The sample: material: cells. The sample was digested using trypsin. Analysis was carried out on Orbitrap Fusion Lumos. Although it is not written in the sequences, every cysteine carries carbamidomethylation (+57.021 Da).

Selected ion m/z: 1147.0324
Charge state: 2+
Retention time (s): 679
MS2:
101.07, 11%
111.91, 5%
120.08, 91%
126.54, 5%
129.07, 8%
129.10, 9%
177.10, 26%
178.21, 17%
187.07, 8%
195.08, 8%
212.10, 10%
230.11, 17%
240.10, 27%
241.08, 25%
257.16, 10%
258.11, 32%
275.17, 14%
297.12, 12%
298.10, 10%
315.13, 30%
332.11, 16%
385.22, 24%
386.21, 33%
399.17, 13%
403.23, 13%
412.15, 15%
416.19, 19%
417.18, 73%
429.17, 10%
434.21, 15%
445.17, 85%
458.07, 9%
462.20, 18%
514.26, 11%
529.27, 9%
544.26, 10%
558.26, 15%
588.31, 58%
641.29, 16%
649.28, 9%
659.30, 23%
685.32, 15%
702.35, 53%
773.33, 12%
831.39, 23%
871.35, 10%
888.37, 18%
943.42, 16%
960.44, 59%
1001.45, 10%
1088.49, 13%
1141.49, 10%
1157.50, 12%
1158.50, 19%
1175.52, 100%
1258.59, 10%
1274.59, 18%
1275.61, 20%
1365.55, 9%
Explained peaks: a1 at 101.07, imm F at 120.08, y1-H2O at 129.10, EG internal at 187.07, a2 at 230.11, b2-H2O at 240.10, b2-NH3 at 241.08, y2-H2O at 257.16, b2 at 258.11, y2 at 275.17, b3-H2O at 297.12, b3-NH3 at 298.10, b3 at 315.13, TDD internal at 332.11, y3-H2O at 385.22, y3-NH3 at 386.21, y3 at 403.23, ENGQ internal at 429.17, b4-NH3 at 445.17, b4 at 462.20, y4-NH3 at 514.26, b5-NH3 at 558.26, y5 at 588.31, b6-NH3 at 659.30, y6-NH3 at 685.32, y6 at 702.35, y7 at 831.39, b8-H2O at 888.37, y8-NH3 at 943.42, y8 at 960.44, b9-H2O at 1001.45, y9 at 1088.49, y10-H2O at 1157.50, y10-NH3 at 1158.50, y10 at 1175.52, y11 at 1274.59
Candidate sequences:
1. QEGFLTDDLVSQEENGQQQK: 0.99
Modifications: none; Elemental formula: C95H149N27O39; Share of listed intensity explained: 74%; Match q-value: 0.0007